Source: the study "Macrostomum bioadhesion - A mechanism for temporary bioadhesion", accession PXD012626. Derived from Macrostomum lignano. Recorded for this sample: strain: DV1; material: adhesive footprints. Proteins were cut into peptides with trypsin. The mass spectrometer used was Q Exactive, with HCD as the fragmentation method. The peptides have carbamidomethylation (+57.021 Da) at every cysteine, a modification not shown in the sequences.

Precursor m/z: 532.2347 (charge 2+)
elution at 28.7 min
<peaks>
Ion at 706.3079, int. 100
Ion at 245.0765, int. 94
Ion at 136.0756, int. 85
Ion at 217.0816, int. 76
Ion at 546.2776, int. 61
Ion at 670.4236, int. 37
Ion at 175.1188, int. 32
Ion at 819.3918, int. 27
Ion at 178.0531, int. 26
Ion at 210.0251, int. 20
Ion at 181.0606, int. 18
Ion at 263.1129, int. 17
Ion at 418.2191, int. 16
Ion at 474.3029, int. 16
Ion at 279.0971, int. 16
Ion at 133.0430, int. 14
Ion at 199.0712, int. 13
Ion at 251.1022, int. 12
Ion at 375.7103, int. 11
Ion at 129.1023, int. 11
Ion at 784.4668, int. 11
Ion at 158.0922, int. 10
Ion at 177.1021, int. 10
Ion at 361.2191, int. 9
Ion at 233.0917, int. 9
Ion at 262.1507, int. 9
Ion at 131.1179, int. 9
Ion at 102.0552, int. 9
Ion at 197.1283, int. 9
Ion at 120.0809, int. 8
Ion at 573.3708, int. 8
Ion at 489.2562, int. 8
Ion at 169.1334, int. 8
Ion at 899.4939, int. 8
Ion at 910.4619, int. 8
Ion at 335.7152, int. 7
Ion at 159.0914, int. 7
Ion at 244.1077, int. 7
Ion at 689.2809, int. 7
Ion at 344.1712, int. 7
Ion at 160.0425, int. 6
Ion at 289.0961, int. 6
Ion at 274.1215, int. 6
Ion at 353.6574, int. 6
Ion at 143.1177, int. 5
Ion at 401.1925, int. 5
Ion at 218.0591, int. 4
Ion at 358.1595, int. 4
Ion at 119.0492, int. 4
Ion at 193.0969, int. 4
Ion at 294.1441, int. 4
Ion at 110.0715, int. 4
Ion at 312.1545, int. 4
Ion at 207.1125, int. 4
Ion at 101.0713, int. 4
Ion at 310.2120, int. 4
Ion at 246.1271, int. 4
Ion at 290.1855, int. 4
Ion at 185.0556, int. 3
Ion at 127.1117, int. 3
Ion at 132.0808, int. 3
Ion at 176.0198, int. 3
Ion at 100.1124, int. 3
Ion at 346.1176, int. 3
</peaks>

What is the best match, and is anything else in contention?
DEICGAGWR, 0.99

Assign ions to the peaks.
175.1188 (y1), 418.2191 (y3), 489.2562 (y4), 546.2776 (y5), 706.3079 (y6), 353.6574 (y6++), 819.3918 (y7), 245.0765 (b2), 358.1595 (b3), 158.0922 (y1-NH3), 344.1712 (y2-NH3), 401.1925 (y3-NH3), 689.2809 (y6-NH3), 217.0816 (a2), 218.0591 (internal-CG), 244.1077 (internal-GW), 246.1271 (internal-IC-CO), 274.1215 (internal-IC), 289.0961 (internal-CGA), 346.1176 (internal-CGAG), 102.0552 (immonium E), 133.0430 (immonium C(cam)), 159.0914 (immonium W)
Probably co-isolated: YDNPVLVSR, charge 2, m/z 531.78; its peaks: 262.1507 (y2), 279.0971 (b2), 361.2191 (y3), 474.3029 (y4), 573.3708 (y5), 670.4236 (y6), 784.4668 (y7), 899.4939 (y8)